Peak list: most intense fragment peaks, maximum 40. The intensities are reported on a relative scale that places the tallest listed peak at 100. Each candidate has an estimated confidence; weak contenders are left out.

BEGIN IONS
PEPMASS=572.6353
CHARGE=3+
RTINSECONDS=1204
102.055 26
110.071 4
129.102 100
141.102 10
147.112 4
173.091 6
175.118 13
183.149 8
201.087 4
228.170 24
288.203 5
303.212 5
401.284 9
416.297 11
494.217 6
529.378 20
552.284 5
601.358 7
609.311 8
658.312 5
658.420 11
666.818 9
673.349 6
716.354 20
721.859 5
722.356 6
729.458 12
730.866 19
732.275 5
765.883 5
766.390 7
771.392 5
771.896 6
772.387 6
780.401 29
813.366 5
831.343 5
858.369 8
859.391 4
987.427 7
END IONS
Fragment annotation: 147.11 (y(1)+) | 303.21 (y(2)+) | 416.30 (y(3)+) | 529.38 (y(4)+) | 658.42 (y(5)+) | 729.46 (y(6)+) | 673.35 (y(11)++) | 730.87 (y(12)++) | 780.40 (y(13)++) | 987.43 (b(8)+) | 494.22 (b(8)++) | 721.86 (y(12)-H2O++) | 722.36 (y(12)-NH3++) | 771.39 (y(13)-H2O++) | 129.10 (a(1)+) | 228.17 (a(2)+) | 173.09 (internal-EA-CO) | 201.09 (internal-EA) | 102.06 (E immonium) | 771.90 (y(13)-H2O++ isotope)
Best candidate: (cam)-VVDRDSEEAEIIRK - fairly confident
Mods: carbamidomethylation on the N-terminus | Chemical formula: C71H122N22O27 | Backbone bonds with an ion: 9 of 13 | Source protein: Poly [ADP-ribose] polymerase 1 (PARP1, P09874) | Location: 803-816 | Species: Homo sapiens | Neutral mass: 1714.884 Da

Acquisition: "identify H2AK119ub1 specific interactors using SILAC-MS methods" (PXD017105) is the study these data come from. Sample: Homo sapiens. Digestion of the proteins employed trypsin. How were the spectra acquired? On Q Exactive, using HCD.